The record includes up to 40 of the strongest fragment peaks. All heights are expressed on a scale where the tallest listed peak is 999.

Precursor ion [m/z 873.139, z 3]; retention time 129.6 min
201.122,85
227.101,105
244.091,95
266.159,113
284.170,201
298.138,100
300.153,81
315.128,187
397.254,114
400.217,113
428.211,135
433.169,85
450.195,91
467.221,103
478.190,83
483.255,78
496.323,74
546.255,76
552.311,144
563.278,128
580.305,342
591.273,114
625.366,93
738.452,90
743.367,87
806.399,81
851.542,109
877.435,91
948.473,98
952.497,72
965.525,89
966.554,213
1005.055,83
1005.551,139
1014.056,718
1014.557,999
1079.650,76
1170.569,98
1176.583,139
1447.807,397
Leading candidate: GADAIYPPGTNIPEAAIDLLEVLHK, fairly confident
Elemental formula: C119H189N29O37; Calculated monoisotopic mass: 2616.3799 Da; Share of listed intensity explained: 80%; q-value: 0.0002; Order not fixed by the main ion series: G1-D3, P8-I12, P13-A16, D18-L19, H24-K25
Assigned peaks:
| m/z | ion |
|---|---|
| 284.170 | y2 |
| 397.254 | y3 |
| 496.323 | y4 |
| 625.366 | y5 |
| 738.452 | y6 |
| 966.554 | y8 |
| 1079.650 | y9 |
| 1447.807 | y13 |
| 965.525 | y18^2+ |
| 1014.056 | y19^2+ |
| 244.091 | b3 |
| 315.128 | b4 |
| 428.211 | b5 |
| 591.273 | b6 |
| 1170.569 | b12 |
| 266.159 | y2-H2O |
| 1005.055 | y19-H2O^2+ |
| 1005.551 | y19-NH3^2+ |
| 400.217 | a5 |
| 563.278 | a6 |
| 227.101 | int(PE) |
| 298.138 | int(PEA) |
| 300.153 | int(DAI) |
| 467.221 | int(PPGTN) |
| 483.255 | int(PGTNI) |
| 580.305 | int(PPGTNI) |
| 1014.557 | y19^2+ 13C |

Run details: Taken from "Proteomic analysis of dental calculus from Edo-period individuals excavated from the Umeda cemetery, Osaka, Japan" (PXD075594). Experimental condition: organism: Homo sapiens; material: dental calculus (archaeological). Proteins were digested with trypsin. Instrument = Q Exactive Plus; fragmentation = HCD.